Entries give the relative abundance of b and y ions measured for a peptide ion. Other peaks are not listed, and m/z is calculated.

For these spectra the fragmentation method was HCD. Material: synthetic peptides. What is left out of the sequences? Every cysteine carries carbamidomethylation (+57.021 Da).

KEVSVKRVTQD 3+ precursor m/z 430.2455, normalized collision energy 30
134.045 = 100 <y1>
580.817 = 99 <y10++>
516.296 = 60 <y9++>
578.346 = 57 <b10++>
514.317 = 44 <b9++>
466.762 = 27 <y8++>
746.416 = 26 <y6>
444.245 = 25 <b4>
618.321 = 25 <y5>
932.516 = 21 <y8>
357.213 = 19 <b3>
414.259 = 12 <b7++>
543.314 = 12 <b5>
258.145 = 10 <b2>
262.103 = 10 <y2>
671.409 = 10 <b6>

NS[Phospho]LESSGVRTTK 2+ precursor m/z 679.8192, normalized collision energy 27
835.463 = 100 <y8>
964.506 = 79 <y9>
539.299 = 43 <y10++>
748.431 = 35 <y7>
661.399 = 34 <y6>
505.309 = 18 <y4>
524.175 = 15 <b4>
147.113 = 14 <y1>
282.049 = 14 <b2>
1077.590 = 12 <y10>
349.208 = 9 <y3>
248.160 = 7 <y2>
482.757 = 7 <y9++>
395.133 = 5 <b3>
418.235 = 4 <y8++>
1010.430 = 4 <b9>
611.207 = 2 <b5>
1212.526 = 2 <b11>
331.203 = 1 <y6++>

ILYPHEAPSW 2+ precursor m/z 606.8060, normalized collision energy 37
227.175 = 100 <b2>
205.097 = 75 <y1>
389.182 = 73 <y3>
823.373 = 57 <y7>
292.129 = 55 <y2>
726.321 = 46 <y6>
460.219 = 40 <y4>
824.430 = 36 <b7>
986.437 = 31 <y8>
753.393 = 25 <b6>
624.350 = 10 <b5>
1099.521 = 7 <y9>
390.239 = 6 <b3>
589.262 = 3 <y5>
1008.515 = 3 <b9>
487.292 = 1 <b4>

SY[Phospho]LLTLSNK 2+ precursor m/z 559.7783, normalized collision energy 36
331.069 = 100 <b2>
444.153 = 35 <b3>
562.320 = 32 <y5>
348.188 = 30 <y3>
675.404 = 21 <y6>
788.488 = 17 <y7>
461.272 = 16 <y4>
261.156 = 15 <y2>
147.113 = 12 <y1>
1031.517 = 3 <y8>
557.237 = 2 <b4>
658.285 = 2 <b5>

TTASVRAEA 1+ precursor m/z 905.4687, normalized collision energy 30
816.421 = 100 <b8>
616.341 = 84 <b6>
361.172 = 27 <b4>
446.236 = 24 <y4>
632.336 = 18 <y6>
545.304 = 14 <y5>
203.103 = 11 <b2>
687.378 = 11 <b7>

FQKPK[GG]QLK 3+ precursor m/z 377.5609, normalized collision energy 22
428.274 = 100 <y6++>
492.303 = 36 <y7++>
727.446 = 22 <y5>
364.227 = 21 <y5++>
276.134 = 17 <b2>
372.214 = 17 <b5++>
147.113 = 7 <y1>
260.197 = 3 <y2>
388.255 = 2 <y3>
436.243 = 1 <b6++>
630.393 = 1 <y4>

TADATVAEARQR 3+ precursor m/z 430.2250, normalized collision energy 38
173.092 = 100 <b2>
501.278 = 96 <y9++>
265.662 = 76 <y4++>
558.791 = 73 <y10++>
288.119 = 66 <b3>
175.119 = 54 <y1>
465.759 = 44 <y8++>
415.236 = 31 <y7++>
365.701 = 25 <y6++>
594.310 = 20 <y11++>
303.178 = 19 <y2>
730.395 = 16 <y6>
530.316 = 9 <y4>
330.183 = 6 <y5++>
359.156 = 6 <b4>
659.358 = 6 <y5>
829.464 = 5 <y7>
230.143 = 2 <y3++>
459.279 = 2 <y3>
930.512 = 2 <y8>